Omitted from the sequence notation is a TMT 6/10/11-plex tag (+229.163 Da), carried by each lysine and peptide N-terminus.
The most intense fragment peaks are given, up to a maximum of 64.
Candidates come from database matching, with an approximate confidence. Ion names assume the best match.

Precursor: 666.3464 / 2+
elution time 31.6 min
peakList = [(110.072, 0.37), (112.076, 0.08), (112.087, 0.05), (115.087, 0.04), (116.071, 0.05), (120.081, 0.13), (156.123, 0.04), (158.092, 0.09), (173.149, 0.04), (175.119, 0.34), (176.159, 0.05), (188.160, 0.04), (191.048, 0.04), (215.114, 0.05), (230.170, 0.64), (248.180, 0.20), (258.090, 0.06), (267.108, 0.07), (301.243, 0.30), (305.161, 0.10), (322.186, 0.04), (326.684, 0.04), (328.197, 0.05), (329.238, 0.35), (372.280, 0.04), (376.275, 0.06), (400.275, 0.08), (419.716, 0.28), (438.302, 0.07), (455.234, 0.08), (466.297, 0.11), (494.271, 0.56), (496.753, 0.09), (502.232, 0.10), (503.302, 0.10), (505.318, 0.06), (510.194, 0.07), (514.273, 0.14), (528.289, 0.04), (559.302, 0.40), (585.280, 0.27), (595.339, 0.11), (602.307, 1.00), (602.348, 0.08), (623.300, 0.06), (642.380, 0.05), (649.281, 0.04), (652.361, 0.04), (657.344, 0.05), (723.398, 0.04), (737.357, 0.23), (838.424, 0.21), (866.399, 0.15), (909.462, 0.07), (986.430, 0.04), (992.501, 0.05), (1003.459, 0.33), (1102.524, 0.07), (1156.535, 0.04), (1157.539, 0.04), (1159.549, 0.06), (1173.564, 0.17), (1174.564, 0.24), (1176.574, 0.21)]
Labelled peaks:
175.119 y1 +R
322.186 y2 +F
494.271 y4 +AT
737.357 y7 +GAD
866.399 y8 +E
1003.459 y9 +H
502.232 y9²⁺
329.238 b1 +V
466.297 b2 +H
595.339 b3 +E
652.361 b4 +G
723.398 b5 +A
838.424 b6 +D
419.716 b6²⁺
909.462 b7 +A
455.234 b7²⁺
158.092 y1-NH3
305.161 y2-NH3
986.430 y9-NH3
992.501 b8-H2O
496.753 b8-H2O²⁺
301.243 a1
438.302 a2
657.344 precursor-H2O²⁺
267.108 internal-HE
110.072 imm H
112.087 imm R-NH3
120.081 imm F
230.170 cleaved tag
Call: VHEGADATFR
P(correct): 99%
Other possibilities: n/a
PTMs: only the fixed ones; Calculated monoisotopic mass: 1330.6833 Da; Share of listed intensity explained: 55%; Backbone bonds with an ion: 9 of 9; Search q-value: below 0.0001; Measured neutral mass: 1330.678 Da; Residues whose order the peaks leave open: none

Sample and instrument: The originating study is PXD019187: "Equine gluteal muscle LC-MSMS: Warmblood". The sample originates from Equus caballus. Sample conditions: strain: Warmblood; material: gluteus medius muscle; mixed groups: myofibrillar myopathy and control horses in one TMT10 set; extract: RIPA buffer protein extract, tryptic peptides. Protease for the digest: trypsin. Instrument | Q Exactive HF.